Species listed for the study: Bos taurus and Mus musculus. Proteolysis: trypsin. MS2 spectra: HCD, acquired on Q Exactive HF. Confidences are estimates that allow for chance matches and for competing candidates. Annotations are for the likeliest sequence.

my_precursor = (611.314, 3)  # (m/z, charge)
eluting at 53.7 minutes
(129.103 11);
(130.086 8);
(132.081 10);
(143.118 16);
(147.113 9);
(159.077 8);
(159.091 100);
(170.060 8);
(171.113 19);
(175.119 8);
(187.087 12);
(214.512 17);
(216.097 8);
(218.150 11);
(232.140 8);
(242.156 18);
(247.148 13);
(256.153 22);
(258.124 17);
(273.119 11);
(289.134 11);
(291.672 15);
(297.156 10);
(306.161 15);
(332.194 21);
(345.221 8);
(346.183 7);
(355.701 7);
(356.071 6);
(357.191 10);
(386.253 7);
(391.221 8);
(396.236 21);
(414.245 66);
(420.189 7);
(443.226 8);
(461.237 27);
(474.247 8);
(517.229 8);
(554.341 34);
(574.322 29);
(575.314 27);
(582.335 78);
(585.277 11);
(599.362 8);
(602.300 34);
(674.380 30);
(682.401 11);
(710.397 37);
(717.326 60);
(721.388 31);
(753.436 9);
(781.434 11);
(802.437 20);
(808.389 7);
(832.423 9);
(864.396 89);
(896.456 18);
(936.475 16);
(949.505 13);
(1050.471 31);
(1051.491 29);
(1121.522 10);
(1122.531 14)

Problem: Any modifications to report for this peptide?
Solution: None to report.

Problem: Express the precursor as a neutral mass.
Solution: 1830.920 Da, where the mass equals 3 times (m/z − 1.00728).

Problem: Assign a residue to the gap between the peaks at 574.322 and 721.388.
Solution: Gap: 147.066 | Match: phenylalanine (F) | Residue mass: 147.068

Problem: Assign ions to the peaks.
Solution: y1 +K at 147.113; y2 +A at 218.150; y3 +N at 332.194; y4 +E at 461.237; y5 +L at 574.322; y6 +F at 721.388; y8 +SQ at 936.475; y9 +D at 1051.491; y10 +A at 1122.531; b4 at 414.245; b5²⁺ +P at 256.153; b6 +A at 582.335; b6²⁺ at 291.672; b7 +Q at 710.397; b7²⁺ at 355.701; b8 +A at 781.434; b8²⁺ at 391.221; b9 +D at 896.456; y1-H2O at 129.103; y1-NH3 at 130.086; y4-H2O at 443.226; y7-NH3 at 832.423; b4-H2O at 396.236; b5-H2O²⁺ at 247.148; a4 at 386.253; a6 at 554.341; a7 at 682.401; a8 at 753.436; internal PAQ at 297.156

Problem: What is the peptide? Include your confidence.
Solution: RGLSPAQADSQFLENAK [very high, 99%]

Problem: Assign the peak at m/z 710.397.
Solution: The peak at m/z 710.397 is b7: the first 7 residues (RGLSPAQ), charge 1+.

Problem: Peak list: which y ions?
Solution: y1, y2, y3, y4, y5, y6, y8, y9 and y10.

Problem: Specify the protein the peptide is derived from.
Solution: Band 4.1-like protein 2 (Epb41l2, O70318, Mus musculus), residues 376 to 392; the same sequence is also encoded elsewhere (other genes: 1).